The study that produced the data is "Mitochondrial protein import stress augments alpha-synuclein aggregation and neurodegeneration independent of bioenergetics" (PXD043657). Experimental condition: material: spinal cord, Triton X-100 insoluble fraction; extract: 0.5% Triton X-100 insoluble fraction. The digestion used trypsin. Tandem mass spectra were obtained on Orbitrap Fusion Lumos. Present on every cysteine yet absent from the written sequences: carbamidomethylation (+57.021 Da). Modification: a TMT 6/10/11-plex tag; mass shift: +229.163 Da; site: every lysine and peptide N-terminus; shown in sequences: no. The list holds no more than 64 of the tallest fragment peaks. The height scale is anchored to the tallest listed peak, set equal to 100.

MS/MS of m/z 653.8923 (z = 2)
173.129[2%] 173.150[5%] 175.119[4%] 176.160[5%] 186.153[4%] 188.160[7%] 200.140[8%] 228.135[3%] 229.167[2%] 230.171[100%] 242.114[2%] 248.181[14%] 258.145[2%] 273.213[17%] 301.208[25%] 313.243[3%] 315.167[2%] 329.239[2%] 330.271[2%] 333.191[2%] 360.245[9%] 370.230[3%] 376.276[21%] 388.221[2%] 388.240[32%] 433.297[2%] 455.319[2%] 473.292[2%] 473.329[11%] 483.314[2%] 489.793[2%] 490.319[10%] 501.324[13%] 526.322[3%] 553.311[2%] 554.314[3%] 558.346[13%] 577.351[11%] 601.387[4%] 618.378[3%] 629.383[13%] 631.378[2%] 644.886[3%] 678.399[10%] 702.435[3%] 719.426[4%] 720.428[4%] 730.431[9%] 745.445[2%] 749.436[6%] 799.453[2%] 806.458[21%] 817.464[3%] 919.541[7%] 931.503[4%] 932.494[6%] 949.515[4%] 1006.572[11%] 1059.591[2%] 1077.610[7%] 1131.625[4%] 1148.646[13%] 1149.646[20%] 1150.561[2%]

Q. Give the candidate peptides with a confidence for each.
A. ASIGATSNK [0.99]

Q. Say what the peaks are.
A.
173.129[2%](none) 173.150[5%](none) 175.119[4%](none) 176.160[5%](none) 186.153[4%](none) 188.160[7%](none) 200.140[8%](none) 228.135[3%](none) 229.167[2%](none) 230.171[100%](intact tag) 242.114[2%](none) 248.181[14%](none) 258.145[2%](internal SIG) 273.213[17%](a_1) 301.208[25%](b_1) 313.243[3%](none) 315.167[2%](none) 329.239[2%](none) 330.271[2%](none) 333.191[2%](none) 360.245[9%](a_2) 370.230[3%](b_2-H2O) 376.276[21%](y_1) 388.221[2%](none) 388.240[32%](b_2) 433.297[2%](none) 455.319[2%](none) 473.292[2%](y_2-NH3) 473.329[11%](a_3) 483.314[2%](b_3-H2O) 489.793[2%](none) 490.319[10%](y_2) 501.324[13%](b_3) 526.322[3%](none) 553.311[2%](none) 554.314[3%](none) 558.346[13%](b_4) 577.351[11%](y_3) 601.387[4%](a_5) 618.378[3%](none) 629.383[13%](b_5) 631.378[2%](none) 644.886[3%](p-H2O++) 678.399[10%](y_4) 702.435[3%](a_6) 719.426[4%](none) 720.428[4%](none) 730.431[9%](b_6) 745.445[2%](none) 749.436[6%](y_5) 799.453[2%](b_7-H2O) 806.458[21%](y_6) 817.464[3%](b_7) 919.541[7%](y_7) 931.503[4%](b_8) 932.494[6%](none) 949.515[4%](none) 1006.572[11%](y_8) 1059.591[2%](none) 1077.610[7%](none) 1131.625[4%](none) 1148.646[13%](none) 1149.646[20%](none) 1150.561[2%](none)

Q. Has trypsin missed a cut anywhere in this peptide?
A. No.

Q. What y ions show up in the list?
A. y1, y2, y3, y4, y5, y6, y7 and y8.

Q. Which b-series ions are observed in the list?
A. b1, b2, b3, b4, b5, b6, b7 and b8.

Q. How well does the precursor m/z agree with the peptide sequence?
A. The calculated m/z is 653.8902, so the error is +3.2 ppm.